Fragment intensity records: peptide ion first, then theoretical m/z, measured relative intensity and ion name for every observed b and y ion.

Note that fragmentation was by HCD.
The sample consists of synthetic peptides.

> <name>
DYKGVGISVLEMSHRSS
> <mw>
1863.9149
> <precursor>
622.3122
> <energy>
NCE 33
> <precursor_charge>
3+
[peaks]
833.357,100 y7
704.314,89 y6
573.274,79 y5
946.441,63 y8
729.872,63 y14++
486.242,39 y4
793.920,37 y15++
473.724,36 y8++
651.827,30 y12++
820.420,26 b8
919.488,25 b9
1132.542,24 y10
566.774,22 y10++
352.661,21 y6++
349.183,21 y3
733.388,17 b7
287.141,16 y5++
563.282,16 b5
1045.510,15 y9
620.304,14 b6
464.214,14 b4
417.182,13 y7++
701.361,12 y13++
243.625,11 y4++
410.714,10 b8++
523.258,10 y9++
106.050,9 y1
279.098,7 b2
1161.615,6 b11
193.082,5 y2
407.193,4 b3
367.198,4 b7++
1032.572,4 b10
1302.647,4 y12
460.248,3 b9++
516.790,2 b10++

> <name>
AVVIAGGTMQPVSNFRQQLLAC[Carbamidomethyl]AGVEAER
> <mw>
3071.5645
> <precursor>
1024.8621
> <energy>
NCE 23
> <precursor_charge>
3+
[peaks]
1025.545,100 b11
270.181,15 b3
1073.047,13 y19++
1310.142,13 y24++
1345.661,8 y25++
383.265,7 b4
171.113,5 b2
1137.076,4 y20++
454.302,4 b5
1202.597,4 y21++
974.987,3 y17++
1402.203,2 y26++
1281.631,2 y23++
1253.120,2 y22++
175.119,2 y1
1171.609,2 b22++
446.203,2 y8++
962.436,2 y9
1075.520,1 y10
928.492,1 b10
660.331,1 y6
511.324,1 b6
874.449,1 y15++
669.393,1 b8
1451.737,1 y27++
891.399,1 y8
568.345,1 b7
504.241,1 y4
800.915,1 y14++
800.433,1 b9

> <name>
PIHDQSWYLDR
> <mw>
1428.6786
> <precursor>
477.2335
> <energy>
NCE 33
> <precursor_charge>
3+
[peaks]
566.293,100 y4
403.230,67 y3
175.119,32 y1
678.321,21 b6
752.373,18 y5
290.146,17 y2
463.230,17 b4
296.148,10 b5++
591.289,10 b5
348.203,8 b3
839.405,7 y6
339.664,5 b6++
283.650,4 y4++
432.704,4 b7++
864.400,4 b7
232.119,3 b4++
610.278,3 y9++
211.144,2 b2
1082.490,1 y8
202.119,1 y3++
174.605,1 b3++
376.690,1 y5++
967.463,1 y7
1027.463,1 b8

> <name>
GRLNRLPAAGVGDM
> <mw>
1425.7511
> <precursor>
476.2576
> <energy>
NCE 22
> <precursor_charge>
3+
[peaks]
639.357,100 b13++
553.333,31 b11++
150.058,26 y1
581.844,25 b12++
503.799,14 b10++
265.085,6 y2
475.288,4 b9++
322.107,2 y3
439.770,2 b8++
355.725,1 b6++
421.175,1 y4
478.197,1 y5
549.234,1 y6

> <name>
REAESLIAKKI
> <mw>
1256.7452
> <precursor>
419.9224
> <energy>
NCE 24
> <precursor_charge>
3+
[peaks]
686.347,100 b6
573.263,82 b5
459.329,77 y4
572.413,65 y5
286.710,36 y5++
563.833,30 b10++
486.231,28 b4
260.197,19 y2
388.292,14 y3
386.768,13 y7++
132.102,10 y1
343.252,10 y6++
799.431,8 b7
357.188,7 b3
230.168,7 y4++
685.497,7 y6
870.468,6 b8
287.135,6 b5++
343.677,5 b6++
400.219,4 b7++
772.529,4 y7
998.563,3 b9

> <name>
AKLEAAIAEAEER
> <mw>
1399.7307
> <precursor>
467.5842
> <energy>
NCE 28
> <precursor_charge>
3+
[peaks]
704.321,100 y6
584.340,98 b6
504.241,96 y4
633.284,90 y5
697.424,54 b7
433.204,32 y3
304.162,29 y2
768.461,18 b8
513.303,16 b5
175.119,13 y1
352.664,8 y6++
897.504,7 b9
817.405,6 y7
442.266,5 b4
252.624,4 y4++
292.674,4 b6++
200.139,4 b2
349.216,4 b7++
384.734,3 b8++
313.223,3 b3
409.206,2 y7++
317.146,1 y5++
217.106,1 y3++
449.256,1 b9++
959.479,1 y9
888.442,1 y8
257.155,1 b5++

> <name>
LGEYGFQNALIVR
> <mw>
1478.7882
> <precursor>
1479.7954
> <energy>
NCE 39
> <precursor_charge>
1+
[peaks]
175.119,100 y1
300.155,36 b3
1180.647,28 y10
980.447,24 b9
571.393,22 y5
171.113,21 b2
274.187,15 y2
500.355,14 y4
387.271,14 y3
520.240,13 b5
667.309,12 b6
685.436,12 y6
795.367,11 b7
463.219,11 b4
813.494,8 y7
1017.584,7 y9
909.410,6 b8
960.562,6 y8
1093.531,4 b10

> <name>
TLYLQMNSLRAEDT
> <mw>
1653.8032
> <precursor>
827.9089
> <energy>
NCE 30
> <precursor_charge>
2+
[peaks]
215.139,100 b2
378.202,92 b3
1036.473,78 y9
1164.531,62 y10
905.432,51 y8
1277.615,35 y11
1440.679,25 y12
591.273,25 y5
791.389,22 y7
235.092,14 y2
491.286,11 b4
120.066,9 y1
704.357,8 y6
1220.646,7 b10